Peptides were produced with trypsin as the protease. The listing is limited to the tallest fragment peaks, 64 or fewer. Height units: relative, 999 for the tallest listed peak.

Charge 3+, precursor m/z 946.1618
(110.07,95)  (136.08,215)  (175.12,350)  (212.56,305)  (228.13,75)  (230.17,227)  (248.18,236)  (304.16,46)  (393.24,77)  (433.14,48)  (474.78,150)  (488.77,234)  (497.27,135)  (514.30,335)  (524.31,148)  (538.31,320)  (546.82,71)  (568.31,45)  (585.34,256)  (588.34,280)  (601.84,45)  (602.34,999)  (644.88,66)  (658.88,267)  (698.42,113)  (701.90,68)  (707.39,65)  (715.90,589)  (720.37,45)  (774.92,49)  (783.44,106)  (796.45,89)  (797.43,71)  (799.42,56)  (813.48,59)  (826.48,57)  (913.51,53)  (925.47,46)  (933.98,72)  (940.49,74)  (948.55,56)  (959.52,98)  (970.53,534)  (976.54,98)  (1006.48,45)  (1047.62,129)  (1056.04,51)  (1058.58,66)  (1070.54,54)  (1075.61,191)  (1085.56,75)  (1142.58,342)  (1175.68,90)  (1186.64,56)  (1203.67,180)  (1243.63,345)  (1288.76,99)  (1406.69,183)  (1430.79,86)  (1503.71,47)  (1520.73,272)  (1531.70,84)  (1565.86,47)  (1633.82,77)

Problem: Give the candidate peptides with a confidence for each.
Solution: (+229.16)-QREGIYVQINYTGDGSQIAPLER [98%]

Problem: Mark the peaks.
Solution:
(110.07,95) [unknown]  (136.08,215) [Y immonium]  (175.12,350) [y1]  (212.56,305) [unknown]  (228.13,75) [internal VQ]  (230.17,227) [whole tag]  (248.18,236) [unknown]  (304.16,46) [y2]  (393.24,77) [unknown]  (433.14,48) [unknown]  (474.78,150) [unknown]  (488.77,234) [b6^2]  (497.27,135) [y4-NH3]  (514.30,335) [y4]  (524.31,148) [unknown]  (538.31,320) [b7^2]  (546.82,71) [unknown]  (568.31,45) [y5-NH3]  (585.34,256) [y5]  (588.34,280) [unknown]  (601.84,45) [unknown]  (602.34,999) [b8^2]  (644.88,66) [unknown]  (658.88,267) [b9^2]  (698.42,113) [y6]  (701.90,68) [unknown]  (707.39,65) [b10-NH3^2]  (715.90,589) [b10^2]  (720.37,45) [unknown]  (774.92,49) [unknown]  (783.44,106) [unknown]  (796.45,89) [b5-NH3]  (797.43,71) [b11^2]  (799.42,56) [unknown]  (813.48,59) [b5]  (826.48,57) [y7]  (913.51,53) [y8]  (925.47,46) [b14-NH3^2]  (933.98,72) [b14^2]  (940.49,74) [p-NH3^3]  (948.55,56) [a6]  (959.52,98) [b6-NH3]  (970.53,534) [y9]  (976.54,98) [b6]  (1006.48,45) [unknown]  (1047.62,129) [a7]  (1056.04,51) [unknown]  (1058.58,66) [b7-NH3]  (1070.54,54) [unknown]  (1075.61,191) [b7]  (1085.56,75) [y10]  (1142.58,342) [y11]  (1175.68,90) [a8]  (1186.64,56) [b8-NH3]  (1203.67,180) [b8]  (1243.63,345) [y12]  (1288.76,99) [unknown]  (1406.69,183) [y13]  (1430.79,86) [b10]  (1503.71,47) [y14-NH3]  (1520.73,272) [y14]  (1531.70,84) [unknown]  (1565.86,47) [unknown]  (1633.82,77) [y15]

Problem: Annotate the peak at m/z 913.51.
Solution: What appears at m/z 913.51 is y8, namely the last 8 residues (SQIAPLER), charge 1+.